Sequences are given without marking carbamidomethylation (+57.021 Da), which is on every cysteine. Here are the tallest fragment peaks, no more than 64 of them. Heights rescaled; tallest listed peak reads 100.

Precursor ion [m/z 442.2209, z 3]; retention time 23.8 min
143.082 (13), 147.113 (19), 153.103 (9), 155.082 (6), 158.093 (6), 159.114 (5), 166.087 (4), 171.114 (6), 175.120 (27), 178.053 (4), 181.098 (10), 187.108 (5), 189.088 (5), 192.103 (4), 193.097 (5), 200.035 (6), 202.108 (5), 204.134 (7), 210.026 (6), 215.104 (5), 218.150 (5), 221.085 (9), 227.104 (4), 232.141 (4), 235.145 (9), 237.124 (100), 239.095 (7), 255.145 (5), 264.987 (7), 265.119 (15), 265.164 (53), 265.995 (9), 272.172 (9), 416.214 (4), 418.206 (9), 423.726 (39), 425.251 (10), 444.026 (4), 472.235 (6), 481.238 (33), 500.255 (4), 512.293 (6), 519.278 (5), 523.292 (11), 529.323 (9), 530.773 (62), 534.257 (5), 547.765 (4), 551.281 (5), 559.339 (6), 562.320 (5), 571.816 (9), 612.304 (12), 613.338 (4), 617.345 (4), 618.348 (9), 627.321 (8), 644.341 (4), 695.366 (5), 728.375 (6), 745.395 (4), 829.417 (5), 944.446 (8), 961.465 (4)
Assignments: 158.093 is y1-17; 175.120 is y1; 187.108 is internal VD-28; 215.104 is internal VD; 237.124 is a2; 255.145 is y2-17; 265.119 is b2; 265.164 is y4^2; 272.172 is y2; 423.726 is y7^2; 472.235 is y8-18^2; 481.238 is y8^2; 512.293 is y4-17; 529.323 is y4; 530.773 is y9^2; 612.304 is y10^2; 627.321 is y5-17; 644.341 is y5; 728.375 is y6-17; 745.395 is y6; 829.417 is y7-17; 944.446 is y8-17; 961.465 is y8
Rank 1: TYVDTTDTRPR
P(correct): 0.99
Elemental formula: C55H89N17O21; Monoisotopic mass: 1323.6419 Da; Precursor mass error: -0.8 ppm; Intensity explained: 61%; Cleavages seen: 9 of 10; From protein: Uncharacterized protein (CHLRE_13g584250v5, A8HU99); Protein's organism: Chlamydomonas reinhardtii; Observed mass: 1323.641 Da; Residues the ladder does not order: T8-R9

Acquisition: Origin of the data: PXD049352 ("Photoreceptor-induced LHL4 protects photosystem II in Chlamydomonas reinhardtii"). The sample was obtained from Chlamydomonas reinhardtii. Proteolytic enzyme: trypsin. The instrument in this experiment was Orbitrap Exploris 480.